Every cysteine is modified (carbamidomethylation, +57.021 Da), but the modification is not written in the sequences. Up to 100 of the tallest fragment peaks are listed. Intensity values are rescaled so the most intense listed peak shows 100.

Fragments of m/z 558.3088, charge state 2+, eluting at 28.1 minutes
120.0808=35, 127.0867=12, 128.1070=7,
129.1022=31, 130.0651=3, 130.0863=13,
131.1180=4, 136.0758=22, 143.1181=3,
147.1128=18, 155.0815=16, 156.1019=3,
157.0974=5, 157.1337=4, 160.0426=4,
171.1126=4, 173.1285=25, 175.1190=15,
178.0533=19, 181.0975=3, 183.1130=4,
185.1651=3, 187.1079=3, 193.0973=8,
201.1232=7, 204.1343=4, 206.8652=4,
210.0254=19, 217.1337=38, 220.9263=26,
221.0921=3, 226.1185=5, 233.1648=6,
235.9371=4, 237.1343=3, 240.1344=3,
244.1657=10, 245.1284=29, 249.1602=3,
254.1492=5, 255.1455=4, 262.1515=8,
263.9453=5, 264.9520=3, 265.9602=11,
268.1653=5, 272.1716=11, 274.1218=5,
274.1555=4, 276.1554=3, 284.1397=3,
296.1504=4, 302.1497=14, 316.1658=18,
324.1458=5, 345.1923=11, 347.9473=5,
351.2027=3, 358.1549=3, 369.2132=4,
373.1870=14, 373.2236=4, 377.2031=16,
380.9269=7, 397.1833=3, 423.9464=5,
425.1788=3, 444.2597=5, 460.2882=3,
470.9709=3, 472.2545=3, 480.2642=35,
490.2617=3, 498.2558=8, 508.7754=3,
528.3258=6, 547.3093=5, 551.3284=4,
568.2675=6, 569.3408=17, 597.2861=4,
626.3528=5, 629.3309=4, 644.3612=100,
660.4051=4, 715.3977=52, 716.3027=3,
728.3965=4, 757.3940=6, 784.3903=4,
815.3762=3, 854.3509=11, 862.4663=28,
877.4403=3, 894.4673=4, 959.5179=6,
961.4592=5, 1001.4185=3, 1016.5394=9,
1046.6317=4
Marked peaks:
120.0808  F immonium
129.1022  a2+
130.0863  y1-NH3+
147.1128  y1+
157.0974  b2+
226.1185  APG internal
254.1492  b3+
268.1653  PGI internal
274.1555  y5++
276.1554  y2+
302.1497  GPF internal
316.1658  PFA internal
369.2132  PGIT internal
373.1870  GPFA internal
377.2031  y3+
444.2597  a5+
472.2545  b5+
480.2642  y9++
498.2558  PGITE internal
508.7754  y10++
547.3093  y5+
626.3528  y6-H2O+
644.3612  y6+
715.3977  y7+
862.4663  y8+
959.5179  y9+
1016.5394  y10+
Putative peptide: VGPFAPGITEK
Conf.: 0.99
Monoisotopic mass: 1114.6023 Da
Share of listed intensity explained: 46%
Bonds covered: 9 of 10
Protein match: Perilipin-3 (PLIN3, O60664)
Location: 418-428
Protein's organism: Homo sapiens
Measured neutral mass: 1114.603 Da
Specificity: one end was not made by the enzyme

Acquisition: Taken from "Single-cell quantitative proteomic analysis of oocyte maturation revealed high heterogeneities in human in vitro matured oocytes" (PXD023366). Material from Homo sapiens was analysed. Sample details: material: oocyte (single cell); time: germinal vesicle stage; treatment: none (immature). Protease used: trypsin. The peptide ions were fragmented by HCD; the mass spectrometer was Q Exactive HF.